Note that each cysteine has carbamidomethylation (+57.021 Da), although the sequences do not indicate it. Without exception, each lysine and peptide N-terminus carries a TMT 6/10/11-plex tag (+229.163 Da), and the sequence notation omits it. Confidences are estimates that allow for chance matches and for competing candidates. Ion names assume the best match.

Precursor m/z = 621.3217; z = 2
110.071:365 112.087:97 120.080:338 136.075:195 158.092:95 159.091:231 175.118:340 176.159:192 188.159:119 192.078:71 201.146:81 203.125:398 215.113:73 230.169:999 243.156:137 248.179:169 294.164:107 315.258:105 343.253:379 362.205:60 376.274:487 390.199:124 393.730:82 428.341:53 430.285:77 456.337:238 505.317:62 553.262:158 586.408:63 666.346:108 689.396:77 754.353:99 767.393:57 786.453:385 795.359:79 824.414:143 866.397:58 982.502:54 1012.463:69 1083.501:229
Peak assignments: 175.118 [y1+ +R], 390.199 [b1+ +C], 553.262 [b2+ +Y], 666.346 [b3+ +I], 767.393 [b4+ +T], 824.414 [b5+ +G], 158.092 [y1-NH3+], 215.113 [y2-NH3+], 362.205 [a1+], 112.087 [imm(R-NH3)], 136.075 [imm(Y)], 159.091 [imm(W)], 230.169 [cleaved tag]
Sequences that fit:
1) CYITGWGR 0.90
Molecular formula: C53[13C]4H85N14[15N]O14S; Precursor mass error: +5.1 ppm; Explained intensity: 37%; Backbone bonds with an ion: 6 of 7; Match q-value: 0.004; Measured neutral mass: 1240.629 Da; Residues the ladder does not order: W6-G7

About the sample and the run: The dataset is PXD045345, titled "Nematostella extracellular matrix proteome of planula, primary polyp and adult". The sample derives from Nematostella vectensis. Recorded for this sample: material: decellularized mesoglea (extracellular matrix). Peptides were produced with trypsin as the protease. Acquisition instrument: Q Exactive.